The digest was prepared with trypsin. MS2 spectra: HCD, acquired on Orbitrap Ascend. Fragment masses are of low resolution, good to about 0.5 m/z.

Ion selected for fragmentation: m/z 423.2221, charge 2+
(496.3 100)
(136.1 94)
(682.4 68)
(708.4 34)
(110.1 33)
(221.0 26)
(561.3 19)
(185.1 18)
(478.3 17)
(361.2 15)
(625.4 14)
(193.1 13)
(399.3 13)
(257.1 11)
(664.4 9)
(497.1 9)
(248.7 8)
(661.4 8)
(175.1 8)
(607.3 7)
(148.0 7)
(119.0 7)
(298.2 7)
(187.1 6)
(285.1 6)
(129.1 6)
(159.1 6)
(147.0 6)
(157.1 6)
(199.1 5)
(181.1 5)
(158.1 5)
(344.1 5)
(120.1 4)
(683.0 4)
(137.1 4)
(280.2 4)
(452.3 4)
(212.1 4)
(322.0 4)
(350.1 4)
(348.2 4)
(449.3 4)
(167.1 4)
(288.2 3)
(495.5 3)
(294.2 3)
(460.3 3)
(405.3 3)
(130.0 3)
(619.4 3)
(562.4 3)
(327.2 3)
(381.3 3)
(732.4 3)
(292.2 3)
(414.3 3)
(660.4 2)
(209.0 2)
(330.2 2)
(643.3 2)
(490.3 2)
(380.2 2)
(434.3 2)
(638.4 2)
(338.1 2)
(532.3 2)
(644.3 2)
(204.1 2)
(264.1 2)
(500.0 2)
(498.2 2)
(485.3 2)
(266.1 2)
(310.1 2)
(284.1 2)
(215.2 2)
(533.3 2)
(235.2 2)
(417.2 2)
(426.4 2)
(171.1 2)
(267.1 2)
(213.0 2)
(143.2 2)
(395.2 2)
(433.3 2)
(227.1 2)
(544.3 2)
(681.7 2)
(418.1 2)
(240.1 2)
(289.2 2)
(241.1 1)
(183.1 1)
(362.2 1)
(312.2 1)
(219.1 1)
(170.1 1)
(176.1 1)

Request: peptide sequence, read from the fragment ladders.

Precursor m/z 423.2221, charge 2+, neutral mass 844.430 Da.

In the y series, reading runs from the C-terminus and begins at water plus a proton (19.018):
y? 185.1: +166.1 = residues left unassigned
y? 298.2: +113.1 = L/I
y? 399.3: +101.1 = T
y? 496.3: +97.0 = P
y? 625.4: +129.1 = E
y? 682.4: +57.0 = G
The whole peptide (MH+) lies 163.0 above the last y ion, matching Y

The b-ion series, read from the N-terminus, with a start of 1.007 (one proton):
b2 221.0: +220.0 = possibly G + Y
b3 350.1: +129.1 = E
b? 661.4: +311.3 = residues left unassigned
Final b -> MH+ less water: 166.0 = residues left unassigned

From these steps alone: YGEPTL<gap 166.1>. Leu and Ile weigh the same, so both are written L.

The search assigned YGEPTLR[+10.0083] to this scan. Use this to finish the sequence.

166.1 = R[+10.0083] (calculated 166.109)
Peptide mass: 844.432 Da (calculated).

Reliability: confident, 99%
Peak labels: 185.1 -> y1, 298.2 -> y2, 399.3 -> y3, 496.3 -> y4, 248.7 -> y4++, 625.4 -> y5, 682.4 -> y6, 221.0 -> b2, 350.1 -> b3, 661.4 -> b6, 167.1 -> y1-H2O, 280.2 -> y2-H2O, 381.3 -> y3-H2O, 478.3 -> y4-H2O, 607.3 -> y5-H2O, 664.4 -> y6-H2O, 643.3 -> b6-H2O, 193.1 -> a2, 322.0 -> a3